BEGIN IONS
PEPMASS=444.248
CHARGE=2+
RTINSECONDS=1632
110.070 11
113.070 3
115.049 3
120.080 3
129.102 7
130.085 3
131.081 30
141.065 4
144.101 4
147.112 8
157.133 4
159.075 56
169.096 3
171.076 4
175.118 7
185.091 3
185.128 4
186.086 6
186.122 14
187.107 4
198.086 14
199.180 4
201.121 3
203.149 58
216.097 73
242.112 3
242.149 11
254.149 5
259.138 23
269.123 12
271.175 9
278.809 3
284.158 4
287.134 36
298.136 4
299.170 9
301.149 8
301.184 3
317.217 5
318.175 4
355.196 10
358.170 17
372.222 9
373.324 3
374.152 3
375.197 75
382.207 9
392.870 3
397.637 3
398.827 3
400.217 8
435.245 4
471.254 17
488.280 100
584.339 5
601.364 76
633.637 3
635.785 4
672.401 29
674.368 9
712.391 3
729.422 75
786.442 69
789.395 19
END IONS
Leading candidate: GTGAIIAER [moderate, 65%] / GTGIAIAER [very weak, 10%]
Observed mass: 886.481 Da
Peak identities (top candidate): y4 = 488.280; y5 = 601.364; y3 = 375.197; y7 = 729.422; b3 = 216.097; b2 = 159.075; b4 = 287.134; a2 = 131.081; y6 = 672.401; a4 = 259.138; y3-NH3 = 358.170; y4-NH3 = 471.254; b3-H2O = 198.086; b4-H2O = 269.123; internal-GAI = 242.149; a5 = 372.222; b5-H2O = 382.207; b5 = 400.217; y1 = 175.118; b7 = 584.339; internal-AI = 185.128; b2-H2O = 141.065; internal-AI-CO = 157.133; precursor-H2O 2+ = 435.245; y7-NH3 = 712.391; y5 2+ = 301.184

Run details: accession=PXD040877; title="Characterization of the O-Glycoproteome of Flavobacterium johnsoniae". The sample derives from Flavobacterium johnsoniae UW101. The sample: strain: UW101; material: soluble fraction; extract: SDS-PAGE gel bands, trypsin digest. Digestion protease: trypsin. Instrument for these spectra: Orbitrap Fusion Lumos.